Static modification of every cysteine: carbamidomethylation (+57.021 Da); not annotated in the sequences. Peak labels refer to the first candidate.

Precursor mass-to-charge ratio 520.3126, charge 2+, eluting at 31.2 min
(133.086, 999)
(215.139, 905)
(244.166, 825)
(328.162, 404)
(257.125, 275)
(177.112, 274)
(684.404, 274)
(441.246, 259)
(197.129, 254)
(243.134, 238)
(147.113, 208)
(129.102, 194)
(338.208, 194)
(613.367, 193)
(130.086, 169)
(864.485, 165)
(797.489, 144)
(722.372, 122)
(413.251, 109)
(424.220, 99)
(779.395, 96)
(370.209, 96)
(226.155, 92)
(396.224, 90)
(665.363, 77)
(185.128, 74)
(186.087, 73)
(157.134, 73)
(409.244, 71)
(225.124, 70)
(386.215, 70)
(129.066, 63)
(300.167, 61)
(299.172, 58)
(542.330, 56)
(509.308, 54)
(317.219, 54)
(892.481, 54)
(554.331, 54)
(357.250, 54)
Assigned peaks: y(1) 147.113; y(2) 244.166; y(3) 357.250; y(5) 542.330; y(6) 613.367; y(7) 684.404; y(8) 797.489; b(2) 243.134; y(1)-H2O 129.102; y(1)-NH3 130.086; y(2)-H2O 226.155; b(2)-H2O 225.124; b(3)-H2O 338.208; b(4)-H2O 409.244; b(7)-H2O 665.363; a(2) 215.139; internal-LA-CO 157.134; internal-LA 185.128; internal-AN 186.087; internal-AAN 257.125; internal-NAI 299.172; internal-AANA 328.162; internal-LAAN 370.209; internal-NAIP 396.224
Best match: EILAANAIPK
Match probability: 99%
Mods: none
Chemical formula: C47H82N12O14
Monoisotopic mass: 1038.6073 Da
Share of listed intensity explained: 64%
Neutral mass: 1038.611 Da
Stretches of unproven order: E1-I2, N6-A7

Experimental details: organism=Homo sapiens. Conditions of this sample: clinical group: histologically normal; time: adult; material: esophagus; extract: basic reversed-phase peptide fractionation; method: basic reversed-phase fractionation, LTQ Orbitrap Velos; fraction: 08. Fragmentation was carried out by HCD.